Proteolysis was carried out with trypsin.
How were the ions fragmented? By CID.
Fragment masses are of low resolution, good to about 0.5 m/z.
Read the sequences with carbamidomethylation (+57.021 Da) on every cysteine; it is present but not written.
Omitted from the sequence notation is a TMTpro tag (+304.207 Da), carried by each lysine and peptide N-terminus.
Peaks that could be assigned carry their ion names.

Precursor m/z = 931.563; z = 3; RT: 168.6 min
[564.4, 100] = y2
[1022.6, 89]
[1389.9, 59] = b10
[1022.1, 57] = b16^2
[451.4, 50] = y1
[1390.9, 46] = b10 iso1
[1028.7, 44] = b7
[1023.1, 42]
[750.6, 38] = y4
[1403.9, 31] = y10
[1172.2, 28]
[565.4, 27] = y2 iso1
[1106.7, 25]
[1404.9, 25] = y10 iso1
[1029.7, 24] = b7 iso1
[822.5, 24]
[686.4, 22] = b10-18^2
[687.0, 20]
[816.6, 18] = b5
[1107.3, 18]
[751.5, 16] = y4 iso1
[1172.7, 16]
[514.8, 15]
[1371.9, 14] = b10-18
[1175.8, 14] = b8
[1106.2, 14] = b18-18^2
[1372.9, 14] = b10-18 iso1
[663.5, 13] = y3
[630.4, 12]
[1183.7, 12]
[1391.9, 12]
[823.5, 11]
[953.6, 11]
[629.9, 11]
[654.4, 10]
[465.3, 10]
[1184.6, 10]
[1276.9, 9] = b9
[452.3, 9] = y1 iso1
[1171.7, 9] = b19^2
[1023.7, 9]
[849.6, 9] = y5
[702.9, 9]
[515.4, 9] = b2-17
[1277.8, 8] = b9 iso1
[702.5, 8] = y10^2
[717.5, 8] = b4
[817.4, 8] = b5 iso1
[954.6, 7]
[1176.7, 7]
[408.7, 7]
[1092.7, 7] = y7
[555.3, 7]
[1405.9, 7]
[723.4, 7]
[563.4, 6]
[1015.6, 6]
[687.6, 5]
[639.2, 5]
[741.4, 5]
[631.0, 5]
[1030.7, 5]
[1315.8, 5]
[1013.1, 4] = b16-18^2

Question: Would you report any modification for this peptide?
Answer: No, none.

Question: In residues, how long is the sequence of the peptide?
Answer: The peptide has 20 residues.

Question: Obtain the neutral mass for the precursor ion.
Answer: It comes to 2791.667 Da, via (m/z − 1.00728) × 3.

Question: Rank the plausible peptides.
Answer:
  LNGQVLVFTLPLTDQVSVIK: confident

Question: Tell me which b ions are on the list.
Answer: b4, b5, b7, b8, b9, b10, b16 and b19.

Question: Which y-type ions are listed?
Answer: y1, y2, y3, y4, y5, y7 and y10.

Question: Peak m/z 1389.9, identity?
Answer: That peak, m/z 1389.9, is b10: the first 10 residues (LNGQVLVFTL), charge 1+.

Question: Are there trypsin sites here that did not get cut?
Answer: No missed cleavages.